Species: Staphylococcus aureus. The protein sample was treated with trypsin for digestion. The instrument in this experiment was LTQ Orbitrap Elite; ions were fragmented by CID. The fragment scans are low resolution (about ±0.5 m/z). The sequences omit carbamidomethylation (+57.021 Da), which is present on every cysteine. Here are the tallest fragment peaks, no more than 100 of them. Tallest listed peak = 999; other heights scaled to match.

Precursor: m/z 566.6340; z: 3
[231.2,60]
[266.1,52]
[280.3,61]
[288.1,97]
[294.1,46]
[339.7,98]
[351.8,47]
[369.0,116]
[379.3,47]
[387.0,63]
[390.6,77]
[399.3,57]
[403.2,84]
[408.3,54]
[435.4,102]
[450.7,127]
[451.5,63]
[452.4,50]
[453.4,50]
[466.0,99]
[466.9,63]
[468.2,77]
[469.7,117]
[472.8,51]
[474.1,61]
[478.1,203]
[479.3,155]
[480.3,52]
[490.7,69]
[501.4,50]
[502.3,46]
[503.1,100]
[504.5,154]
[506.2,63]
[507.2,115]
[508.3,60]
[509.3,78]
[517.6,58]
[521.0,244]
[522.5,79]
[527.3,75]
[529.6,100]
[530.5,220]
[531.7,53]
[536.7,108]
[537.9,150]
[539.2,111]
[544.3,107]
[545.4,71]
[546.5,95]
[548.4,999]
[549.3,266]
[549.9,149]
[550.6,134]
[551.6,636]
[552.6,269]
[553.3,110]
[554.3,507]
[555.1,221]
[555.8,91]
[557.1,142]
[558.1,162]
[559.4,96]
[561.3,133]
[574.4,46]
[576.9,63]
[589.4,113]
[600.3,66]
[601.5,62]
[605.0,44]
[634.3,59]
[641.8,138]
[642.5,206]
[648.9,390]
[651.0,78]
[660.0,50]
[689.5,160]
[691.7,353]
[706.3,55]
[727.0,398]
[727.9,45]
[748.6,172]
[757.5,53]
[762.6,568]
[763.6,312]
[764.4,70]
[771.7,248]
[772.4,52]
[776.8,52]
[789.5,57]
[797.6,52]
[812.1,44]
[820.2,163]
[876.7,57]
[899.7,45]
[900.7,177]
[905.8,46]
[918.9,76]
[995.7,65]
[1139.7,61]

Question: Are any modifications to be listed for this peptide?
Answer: None to report.

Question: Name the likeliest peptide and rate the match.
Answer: RMDRFTQYAIVAAR, confident

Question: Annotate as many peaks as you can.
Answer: 600.3 (y6); 1139.7 (y10); 771.7 (y13++); 288.1 (b2); 403.2 (b3); 559.4 (b4); 468.2 (b7++); 549.9 (b8++); 641.8 (b10++); 691.7 (b11++); 727.0 (b12++); 762.6 (b13++); 399.3 (y4-NH3); 789.5 (b6-H2O)

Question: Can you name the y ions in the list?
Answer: y6, y10 and y13.